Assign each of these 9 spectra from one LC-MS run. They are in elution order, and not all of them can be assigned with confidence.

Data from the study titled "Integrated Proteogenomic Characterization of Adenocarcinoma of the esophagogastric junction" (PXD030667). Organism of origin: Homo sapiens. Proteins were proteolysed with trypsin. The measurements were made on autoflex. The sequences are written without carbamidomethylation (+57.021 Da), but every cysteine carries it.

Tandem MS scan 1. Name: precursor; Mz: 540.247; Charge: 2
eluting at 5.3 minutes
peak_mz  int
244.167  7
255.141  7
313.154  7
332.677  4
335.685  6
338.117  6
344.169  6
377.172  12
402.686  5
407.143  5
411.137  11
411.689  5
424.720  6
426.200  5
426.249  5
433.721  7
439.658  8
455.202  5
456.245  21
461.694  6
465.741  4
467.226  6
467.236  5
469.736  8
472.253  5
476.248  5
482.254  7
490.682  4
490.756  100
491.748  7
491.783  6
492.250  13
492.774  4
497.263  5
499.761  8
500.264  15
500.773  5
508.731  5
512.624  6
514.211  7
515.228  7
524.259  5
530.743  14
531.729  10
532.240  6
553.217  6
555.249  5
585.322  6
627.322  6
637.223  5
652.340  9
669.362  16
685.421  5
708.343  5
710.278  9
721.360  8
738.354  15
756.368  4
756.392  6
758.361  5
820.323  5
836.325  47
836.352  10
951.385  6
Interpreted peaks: 244.167 is y(2) +PK, 669.362 is y(6), 836.352 is y(7) +S[+79.9663], 411.137 is b(3) +SRS[+79.9663], 637.223 is b(5) +PE, 836.325 is b(7) +AQ, 652.340 is y(6)-NH3, 738.354 is b(7)-H3PO4, 531.729 is precursor-NH3++
Top hit: SRS[+79.9663]PEAQPK [medium, 75%]; else S[+79.9663]RSPEAQPK [very low, 20%]
The fragments leave the site open.
Protein's organism: Homo sapiens

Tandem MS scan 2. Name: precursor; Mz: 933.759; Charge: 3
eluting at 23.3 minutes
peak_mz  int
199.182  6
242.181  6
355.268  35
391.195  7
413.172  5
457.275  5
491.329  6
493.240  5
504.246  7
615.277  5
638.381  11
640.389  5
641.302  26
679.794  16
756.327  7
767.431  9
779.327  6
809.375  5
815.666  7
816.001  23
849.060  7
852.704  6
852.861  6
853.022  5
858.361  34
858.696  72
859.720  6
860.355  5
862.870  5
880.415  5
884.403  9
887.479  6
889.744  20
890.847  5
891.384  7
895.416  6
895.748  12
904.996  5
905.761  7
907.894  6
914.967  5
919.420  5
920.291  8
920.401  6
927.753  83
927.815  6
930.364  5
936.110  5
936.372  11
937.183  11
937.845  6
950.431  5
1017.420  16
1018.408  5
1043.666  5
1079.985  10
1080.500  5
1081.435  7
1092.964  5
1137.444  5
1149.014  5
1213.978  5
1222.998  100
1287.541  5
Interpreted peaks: 504.246 is y(4), 641.302 is y(5) +H, 756.327 is y(6) +D, 493.240 is y(8)++ +TK, 615.277 is y(10)++ +ED, 679.794 is y(11)++ +E, 860.355 is y(14)++ +YT[-18.0106]D, 1081.435 is y(18)++, 1222.998 is y(21)++ +PGE, 815.666 is y(21)+++, 858.361 is y(22)+++ +K, 355.268 is b(3) +LLK, 638.381 is b(6) +PGE, 767.431 is b(7) +E, 907.894 is b(16)++, 1079.985 is b(19)++ +TKD, 1137.444 is y(19)-NH3++, 1213.978 is y(21)-H2O++, 491.329 is b(5)-H2O, 199.182 is a(2), 927.753 is precursor-H2O+++, 858.696 is y(22)+++ isotope
Top hit: LLKPGEEPSEYT[-18.0106]DEEDTKDHNKQD [very low, 20%]; else LLKPGEEPS[-18.0106]EYTDEEDTKDHNKQD [very low, 10%]; else LLKPGEEPSEYTD[-18.0106]EEDTKDHNKQD [very low, 10%]
The fragments leave the site open.

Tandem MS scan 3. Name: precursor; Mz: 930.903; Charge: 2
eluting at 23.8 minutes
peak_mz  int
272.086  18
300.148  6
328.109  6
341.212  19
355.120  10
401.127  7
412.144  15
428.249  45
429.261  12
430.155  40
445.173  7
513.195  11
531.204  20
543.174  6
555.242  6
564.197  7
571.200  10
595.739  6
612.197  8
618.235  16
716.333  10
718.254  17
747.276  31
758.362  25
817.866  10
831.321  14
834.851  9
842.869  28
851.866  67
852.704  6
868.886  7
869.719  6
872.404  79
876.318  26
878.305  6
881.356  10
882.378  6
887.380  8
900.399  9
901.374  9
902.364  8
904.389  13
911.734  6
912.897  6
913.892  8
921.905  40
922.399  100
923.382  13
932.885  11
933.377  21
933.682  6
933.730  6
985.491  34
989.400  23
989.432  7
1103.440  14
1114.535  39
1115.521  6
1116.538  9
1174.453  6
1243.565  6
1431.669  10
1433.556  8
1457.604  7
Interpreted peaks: 341.212 is y(3) +PPK, 428.249 is y(4) +S, 758.362 is y(7) +SQD, 872.404 is y(8) +N, 985.491 is y(9) +L, 1114.535 is y(10) +E, 1243.565 is y(11) +E, 1431.669 is y(13) +TS, 716.333 is y(13)++, 851.866 is y(16)++ +S[-18.0106]SD, 887.380 is y(17)++ +A, 430.155 is b(5), 531.204 is b(6) +T, 618.235 is b(7) +S, 747.276 is b(8) +E, 876.318 is b(9) +E, 989.400 is b(10) +L, 1103.440 is b(11) +N, 1433.556 is b(14) +SQD, 842.869 is y(16)-H2O++, 412.144 is b(5)-H2O, 513.195 is b(6)-H2O, 921.905 is precursor-H2O++, 922.399 is precursor-NH3++, 272.086 is int. S[-18.0106]SD
Top hit: SAS[-18.0106]SDTSEELNSQDSPPK [low, 40%]; else SASS[-18.0106]DTSEELNSQDSPPK [low, 40%]; else SASSD[-18.0106]TSEELNSQDSPPK [very low, 5%]; else S[-18.0106]ASSDTSEELNSQDSPPK [very low, 5%]
The fragments leave the site open.
Protein's organism: Homo sapiens

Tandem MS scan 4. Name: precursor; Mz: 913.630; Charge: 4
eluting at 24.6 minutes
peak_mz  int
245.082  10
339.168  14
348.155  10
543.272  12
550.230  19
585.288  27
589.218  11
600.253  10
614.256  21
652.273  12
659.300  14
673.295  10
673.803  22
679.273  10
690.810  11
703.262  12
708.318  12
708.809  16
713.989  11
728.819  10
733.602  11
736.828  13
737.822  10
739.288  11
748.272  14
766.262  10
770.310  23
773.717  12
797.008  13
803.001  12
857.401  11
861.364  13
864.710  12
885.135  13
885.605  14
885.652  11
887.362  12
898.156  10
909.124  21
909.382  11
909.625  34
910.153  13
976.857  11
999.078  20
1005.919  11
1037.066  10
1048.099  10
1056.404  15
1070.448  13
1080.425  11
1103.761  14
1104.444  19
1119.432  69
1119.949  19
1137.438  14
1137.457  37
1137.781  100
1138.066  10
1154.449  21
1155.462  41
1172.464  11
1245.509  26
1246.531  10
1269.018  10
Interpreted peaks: 585.288 is y(5), 857.401 is y(8) +QGS, 1154.449 is y(22)++, 803.001 is y(23)+++ +V, 1037.066 is y(29)+++, 1103.761 is y(31)+++ +AE, 1137.457 is y(32)+++ +T, 543.272 is b(5), 1245.509 is b(11), 1269.018 is b(24)++, 1005.919 is y(19)-H3PO4++, 909.124 is precursor-H2O++++, 909.382 is precursor-NH3++++
Top hit: LQTAEDNTQDEVAGAPADHHGPS[+79.9663]DEEQGSPPEDK [very low, 15%]; else LQTAEDNTQDEVAGAPADHHGPSDEEQGS[+79.9663]PPEDK [very low, 15%]
The fragments leave the site open.

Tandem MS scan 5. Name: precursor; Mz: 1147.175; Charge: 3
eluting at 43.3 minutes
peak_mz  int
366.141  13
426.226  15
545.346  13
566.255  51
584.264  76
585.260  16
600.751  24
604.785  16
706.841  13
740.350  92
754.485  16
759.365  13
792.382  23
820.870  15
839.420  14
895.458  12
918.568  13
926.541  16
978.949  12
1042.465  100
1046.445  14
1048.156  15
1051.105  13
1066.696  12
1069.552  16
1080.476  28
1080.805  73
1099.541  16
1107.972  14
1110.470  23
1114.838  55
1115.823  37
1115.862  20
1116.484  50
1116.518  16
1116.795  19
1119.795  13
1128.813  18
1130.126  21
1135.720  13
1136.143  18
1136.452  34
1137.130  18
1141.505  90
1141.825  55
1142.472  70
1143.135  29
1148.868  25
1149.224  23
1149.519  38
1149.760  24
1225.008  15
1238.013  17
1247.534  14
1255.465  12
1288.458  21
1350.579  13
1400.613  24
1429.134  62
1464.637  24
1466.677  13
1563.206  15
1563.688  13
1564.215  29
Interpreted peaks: 754.485 is y(7), 978.949 is y(17)++, 1107.972 is y(19)++ +EE, 1350.579 is y(23)++, 1563.206 is y(28)++, 1042.465 is y(28)+++, 1080.476 is y(29)+++ +N, 584.264 is b(6), 740.350 is b(8) +GV, 839.420 is b(9) +V, 566.255 is b(6)-H2O, 1141.505 is precursor-NH3+++, 1080.805 is y(29)+++ isotope
Top hit: AENPTAGVVQEEEEDNLEY[+79.9663]DSDGNPIAPTKK [very low, 30%]; else AENPTAGVVQEEEEDNLEYDS[+79.9663]DGNPIAPTKK [very low, 30%]
The fragments leave the site open.

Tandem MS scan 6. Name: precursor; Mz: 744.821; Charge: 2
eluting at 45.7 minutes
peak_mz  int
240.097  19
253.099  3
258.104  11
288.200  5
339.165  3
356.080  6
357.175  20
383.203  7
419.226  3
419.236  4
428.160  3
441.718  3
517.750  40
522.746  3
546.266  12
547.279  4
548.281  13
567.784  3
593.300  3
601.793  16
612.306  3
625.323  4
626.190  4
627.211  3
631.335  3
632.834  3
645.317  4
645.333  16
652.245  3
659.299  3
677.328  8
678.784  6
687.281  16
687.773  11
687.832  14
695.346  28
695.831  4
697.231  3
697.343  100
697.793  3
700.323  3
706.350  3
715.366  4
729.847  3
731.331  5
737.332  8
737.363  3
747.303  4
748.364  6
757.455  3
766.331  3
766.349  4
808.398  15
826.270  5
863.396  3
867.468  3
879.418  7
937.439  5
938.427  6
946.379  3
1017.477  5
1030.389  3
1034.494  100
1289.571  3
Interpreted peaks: 383.203 is y(3) +NLH, 546.266 is y(4) +Y, 645.333 is y(5) +V, 808.398 is y(6) +Y, 937.439 is y(7) +E, 1034.494 is y(8) +P, 517.750 is y(8)++, 601.793 is y(10)-H3PO4++, 258.104 is b(3)-H3PO4, 357.175 is b(4)-H3PO4, 695.831 is precursor-H3PO4++
Top hit: TSS[+79.9663]VPEYVYNLH [medium, 80%]; else TS[+79.9663]SVPEYVYNLH [very low, 15%]
The fragments leave the site open.
Protein's organism: Homo sapiens

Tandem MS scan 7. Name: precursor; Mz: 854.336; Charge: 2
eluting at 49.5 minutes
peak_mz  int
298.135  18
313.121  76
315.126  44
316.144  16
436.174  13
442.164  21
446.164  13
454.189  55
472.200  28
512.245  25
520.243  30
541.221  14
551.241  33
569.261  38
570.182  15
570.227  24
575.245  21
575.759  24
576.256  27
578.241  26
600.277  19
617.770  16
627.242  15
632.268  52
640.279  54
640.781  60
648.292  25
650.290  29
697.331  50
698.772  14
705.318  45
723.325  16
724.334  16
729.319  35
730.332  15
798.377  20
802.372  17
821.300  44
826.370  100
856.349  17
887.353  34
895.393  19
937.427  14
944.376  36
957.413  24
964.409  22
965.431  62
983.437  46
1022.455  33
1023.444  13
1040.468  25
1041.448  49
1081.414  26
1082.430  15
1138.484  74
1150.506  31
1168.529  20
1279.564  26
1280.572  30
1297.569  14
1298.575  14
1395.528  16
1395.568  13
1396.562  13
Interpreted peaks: 313.121 is y(2) +MY, 442.164 is y(3) +E, 570.227 is y(4) +Q, 627.242 is y(5) +G, 887.353 is y(7) +PY, 944.376 is y(8) +G, 1041.448 is y(9) +P, 1138.484 is y(10) +P, 570.182 is b(5), 821.300 is b(8) +PPG, 1081.414 is b(10) +PY, 1395.528 is b(13) +GQE, 1023.444 is y(9)-H2O, 298.135 is b(3)-H2O, 472.200 is b(5)-H3PO4, 569.261 is b(6)-H3PO4, 723.325 is b(8)-H3PO4, 983.437 is b(10)-H3PO4, 1040.468 is b(11)-H3PO4, 1168.529 is b(12)-H3PO4, 1297.569 is b(13)-H3PO4, 315.126 is int. GQE, 575.245 is int. PYGQE, 600.277 is int. PGPYGQ, 1298.575 is b(13)-H3PO4 isotope
Top hit: DLSSS[+79.9663]PPGPYGQEMY [low, 55%]; else DLS[+79.9663]SSPPGPYGQEMY [very low, 30%]; else DLSS[+79.9663]SPPGPYGQEMY [very low, 15%]
The fragments leave the site open.
Protein's organism: Homo sapiens

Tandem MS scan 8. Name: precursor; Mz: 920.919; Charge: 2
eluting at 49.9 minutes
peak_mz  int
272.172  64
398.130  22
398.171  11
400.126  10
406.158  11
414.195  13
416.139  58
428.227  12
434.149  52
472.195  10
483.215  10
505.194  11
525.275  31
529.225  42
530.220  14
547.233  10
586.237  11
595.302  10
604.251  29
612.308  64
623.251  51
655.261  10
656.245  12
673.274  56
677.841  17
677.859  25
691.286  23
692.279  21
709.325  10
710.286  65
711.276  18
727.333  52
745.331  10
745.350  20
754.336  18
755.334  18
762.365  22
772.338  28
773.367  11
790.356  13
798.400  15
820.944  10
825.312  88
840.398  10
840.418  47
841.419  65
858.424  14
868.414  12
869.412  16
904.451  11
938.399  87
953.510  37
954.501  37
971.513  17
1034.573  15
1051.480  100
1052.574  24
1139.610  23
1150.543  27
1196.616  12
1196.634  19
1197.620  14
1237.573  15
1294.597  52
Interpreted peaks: 272.172 is y(2) +PR, 623.251 is y(5) +PSS[+79.9663], 710.286 is y(6) +S, 825.312 is y(7) +D, 938.399 is y(8) +L, 1051.480 is y(9) +L, 1150.543 is y(10) +V, 1237.573 is y(11) +S, 1294.597 is y(12) +G, 434.149 is b(5), 547.233 is b(6) +L, 604.251 is b(7) +G, 691.286 is b(8) +S, 790.356 is b(9) +V, 428.227 is y(4)-H3PO4, 525.275 is y(5)-H3PO4, 612.308 is y(6)-H3PO4, 692.279 is y(6)-H2O, 727.333 is y(7)-H3PO4, 840.418 is y(8)-H3PO4, 953.510 is y(9)-H3PO4, 1052.574 is y(10)-H3PO4, 1139.610 is y(11)-H3PO4, 1196.634 is y(12)-H3PO4, 416.139 is b(5)-H2O, 529.225 is b(6)-H2O, 586.237 is b(7)-H2O, 673.274 is b(8)-H2O, 772.338 is b(9)-H2O, 406.158 is a(5), 762.365 is a(9)
Top hit: SSDGSLGSVLLDSPSS[+79.9663]PR [fairly high, 95%]
Chemical formula: C72H122N21O33P
Share of listed intensity explained: 70%
Protein's organism: Homo sapiens
Order not shown by the fragments: S1-S5, P14-S16, P17-R18

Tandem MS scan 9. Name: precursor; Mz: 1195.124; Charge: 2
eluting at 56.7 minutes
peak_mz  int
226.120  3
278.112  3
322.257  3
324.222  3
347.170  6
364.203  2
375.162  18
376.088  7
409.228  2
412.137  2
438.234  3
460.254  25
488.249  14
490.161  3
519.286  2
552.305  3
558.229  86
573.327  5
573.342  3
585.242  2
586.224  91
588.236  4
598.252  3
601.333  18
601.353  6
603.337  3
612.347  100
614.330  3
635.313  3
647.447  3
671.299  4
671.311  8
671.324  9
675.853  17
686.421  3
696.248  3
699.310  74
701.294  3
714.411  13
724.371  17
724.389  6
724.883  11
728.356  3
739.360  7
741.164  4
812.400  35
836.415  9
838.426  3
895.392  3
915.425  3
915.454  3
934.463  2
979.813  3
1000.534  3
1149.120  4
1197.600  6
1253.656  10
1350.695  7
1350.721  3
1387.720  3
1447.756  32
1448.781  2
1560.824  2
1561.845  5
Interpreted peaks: 612.347 is y(6), 915.454 is y(9) +TSD, 1253.656 is y(13), 1350.695 is y(14) +P, 675.853 is y(14)++, 1447.756 is y(15) +P, 724.389 is y(15)++, 1560.824 is y(16) +L, 226.120 is b(2) +QP, 490.161 is b(4) +S[+79.9663]P, 376.088 is b(3)-NH3, 585.242 is b(5)-H2O, 586.224 is b(5)-NH3, 699.310 is b(6)-NH3, 812.400 is b(7)-NH3, 438.234 is int. PGPSV, 647.447 is int. PLLLLP
Top hit: QPS[+79.9663]PLLLLPPPAGLTSDPGPSVR [medium, 70%]